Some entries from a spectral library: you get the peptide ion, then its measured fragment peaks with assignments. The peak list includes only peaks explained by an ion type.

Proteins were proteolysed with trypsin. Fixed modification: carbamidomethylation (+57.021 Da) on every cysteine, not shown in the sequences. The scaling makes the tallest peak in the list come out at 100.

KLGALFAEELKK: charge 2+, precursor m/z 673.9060
120.081:4 "immonium F"
129.103:100 "y1-18"
130.086:11 "y1-17"
147.113:18 "y1"
242.150:11 "internal LGA"
242.187:6 "b2"
275.209:11 "y2"
330.130:3 "internal AEE"
370.247:4 "b4"
388.292:3 "y3"
517.335:4 "y4"
665.396:4 "precursor-17^2"
864.477:10 "y7"
959.531:6 "b9"
977.560:4 "y8"
1072.590:8 "b10"
1105.624:24 "y10"
1200.685:4 "b11"
1218.700:8 "y11"
Estimated confidence: 0.99